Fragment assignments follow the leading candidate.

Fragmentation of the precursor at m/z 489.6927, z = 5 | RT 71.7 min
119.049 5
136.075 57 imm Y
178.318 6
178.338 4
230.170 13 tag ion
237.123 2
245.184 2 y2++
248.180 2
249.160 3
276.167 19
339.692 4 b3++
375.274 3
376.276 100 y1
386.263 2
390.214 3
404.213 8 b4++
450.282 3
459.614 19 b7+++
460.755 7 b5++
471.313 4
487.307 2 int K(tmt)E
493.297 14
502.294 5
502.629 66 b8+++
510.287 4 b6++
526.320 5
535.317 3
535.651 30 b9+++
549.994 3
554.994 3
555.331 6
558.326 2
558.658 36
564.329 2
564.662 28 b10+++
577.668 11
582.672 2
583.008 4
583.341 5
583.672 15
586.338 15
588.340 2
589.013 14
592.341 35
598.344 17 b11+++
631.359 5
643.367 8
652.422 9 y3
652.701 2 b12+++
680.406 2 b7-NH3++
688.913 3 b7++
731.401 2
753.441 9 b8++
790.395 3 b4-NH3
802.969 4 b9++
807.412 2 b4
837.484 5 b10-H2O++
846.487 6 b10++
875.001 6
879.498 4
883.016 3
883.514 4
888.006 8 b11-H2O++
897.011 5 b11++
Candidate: (tmt)-RYEEIVK(tmt)EVSTYIK(tmt) [secure, 99%]
Monoisotopic mass: 2443.4295 Da; Mass error: -1.0 ppm; Matched intensity: 60%; Bonds covered: 11 of 13; Observed mass: 2443.427 Da; Residues the ladder does not order: R1-E3

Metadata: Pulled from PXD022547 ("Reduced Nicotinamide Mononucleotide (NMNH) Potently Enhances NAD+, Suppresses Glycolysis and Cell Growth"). The sample analysed here came from Homo sapiens. Recorded for this sample: material: cultured cells. For digestion, trypsin was used. Data were collected with HCD fragmentation on Orbitrap Fusion Lumos.